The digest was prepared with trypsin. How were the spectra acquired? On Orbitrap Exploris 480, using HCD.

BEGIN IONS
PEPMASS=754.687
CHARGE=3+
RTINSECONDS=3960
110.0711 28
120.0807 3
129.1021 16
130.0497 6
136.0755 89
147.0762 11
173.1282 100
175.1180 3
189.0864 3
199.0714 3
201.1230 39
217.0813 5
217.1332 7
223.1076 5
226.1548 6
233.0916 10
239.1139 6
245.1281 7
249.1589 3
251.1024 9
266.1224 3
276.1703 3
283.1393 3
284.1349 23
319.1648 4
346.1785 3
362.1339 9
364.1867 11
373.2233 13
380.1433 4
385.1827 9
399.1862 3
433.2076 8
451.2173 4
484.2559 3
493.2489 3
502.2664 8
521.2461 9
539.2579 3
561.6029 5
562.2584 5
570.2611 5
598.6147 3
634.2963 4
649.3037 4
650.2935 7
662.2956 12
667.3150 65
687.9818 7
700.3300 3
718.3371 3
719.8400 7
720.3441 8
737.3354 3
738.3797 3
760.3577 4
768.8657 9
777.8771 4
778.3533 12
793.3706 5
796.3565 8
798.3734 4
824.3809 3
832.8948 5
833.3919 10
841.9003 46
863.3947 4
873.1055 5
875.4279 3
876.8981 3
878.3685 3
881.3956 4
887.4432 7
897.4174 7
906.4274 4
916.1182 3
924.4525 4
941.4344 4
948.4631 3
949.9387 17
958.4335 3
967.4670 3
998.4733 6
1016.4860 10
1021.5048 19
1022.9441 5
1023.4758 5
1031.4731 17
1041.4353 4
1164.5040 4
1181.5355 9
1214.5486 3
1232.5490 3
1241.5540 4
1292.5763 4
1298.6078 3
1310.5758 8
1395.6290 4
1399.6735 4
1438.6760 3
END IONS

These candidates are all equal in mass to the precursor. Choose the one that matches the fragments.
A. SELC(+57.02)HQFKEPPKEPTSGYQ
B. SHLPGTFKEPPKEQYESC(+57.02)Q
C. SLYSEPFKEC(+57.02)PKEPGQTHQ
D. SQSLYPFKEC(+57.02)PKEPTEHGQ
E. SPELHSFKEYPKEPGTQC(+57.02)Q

C fits best. For the b and y ions, the match counts are 4 for A, 1 for B, 23 for C, 2 for D and 2 for E.

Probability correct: 0.99
Labelled peaks: 110.0711 imm. H, 120.0807 imm. F, 130.0497 y1-NH3, 136.0755 imm. Y, 147.0762 y1, 173.1282 a2, 189.0864 internal-SE-CO, 199.0714 internal-SE-H2O, 201.1230 b2, 217.0813 internal-SE, 217.1332 internal-PF-CO, 223.1076 internal-YS-CO, 226.1548 internal-PK, 233.0916 internal-YS-H2O, 239.1139 internal-TH, 245.1281 internal-PF, 251.1024 internal-YS, 266.1224 y2-H2O, 276.1703 internal-FK, 283.1393 internal-PGQ, 284.1349 y2, 346.1785 b3-H2O, 362.1339 internal-YSE-H2O, 364.1867 b3, 373.2233 internal-PFK, 380.1433 internal-YSE, 385.1827 y3, 433.2076 b4-H2O, 451.2173 b4, 502.2664 internal-EPFK, 521.2461 internal-PGQTH, 570.2611 y5, 649.3037 y6-H2O, 650.2935 y6-NH3, 662.2956 internal-PFKEC(+57.02), 667.3150 y6, 687.9818 y17(3+), 719.8400 y12(2+), 720.3441 y12(2+)+i, 778.3533 y7-H2O, 793.3706 y13(2+), 796.3565 y7, 798.3734 b13(2+), 824.3809 b7, 832.8948 y14-H2O(2+), 833.3919 y14-NH3(2+), 841.9003 y14(2+), 897.4174 y15-H2O(2+), 906.4274 y15(2+), 924.4525 y8, 949.9387 y16(2+), 1021.5048 y9, 1031.4731 y17(2+), 1164.5040 y10-NH3, 1181.5355 y10, 1241.5540 b10, 1292.5763 y11-H2O, 1310.5758 y11, 1438.6760 y12